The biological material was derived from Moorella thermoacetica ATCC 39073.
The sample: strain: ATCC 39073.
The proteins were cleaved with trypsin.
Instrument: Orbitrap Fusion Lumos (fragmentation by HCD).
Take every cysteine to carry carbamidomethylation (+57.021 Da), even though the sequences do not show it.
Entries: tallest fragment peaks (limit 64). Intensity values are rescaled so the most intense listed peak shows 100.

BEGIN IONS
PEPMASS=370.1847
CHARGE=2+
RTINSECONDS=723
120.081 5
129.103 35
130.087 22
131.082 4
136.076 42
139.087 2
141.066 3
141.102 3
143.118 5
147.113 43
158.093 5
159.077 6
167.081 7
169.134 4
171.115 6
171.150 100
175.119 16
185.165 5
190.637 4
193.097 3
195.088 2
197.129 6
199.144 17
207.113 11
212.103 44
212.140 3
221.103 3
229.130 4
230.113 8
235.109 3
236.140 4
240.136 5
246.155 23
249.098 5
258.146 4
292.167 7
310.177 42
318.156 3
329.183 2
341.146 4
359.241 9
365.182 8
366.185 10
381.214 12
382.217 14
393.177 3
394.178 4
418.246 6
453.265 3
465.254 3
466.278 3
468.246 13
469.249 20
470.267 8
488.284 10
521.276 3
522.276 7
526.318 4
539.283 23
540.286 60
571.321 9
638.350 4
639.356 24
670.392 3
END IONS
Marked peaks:
147.113 → y1 +K
159.077 → b2 +AS
129.103 → y1-H2O
130.087 → y1-NH3
141.066 → b2-H2O
131.082 → a2
120.081 → imm F
Ranking: {"ASFEASK": "80%"}
Precursor neutral mass: 738.355 Da
Likely also present: VVASAYK, charge 2, m/z 369.21; its peaks: b2 199.144, y2 310.177, y3 381.214, y4 468.246, y5 539.283, y6 638.350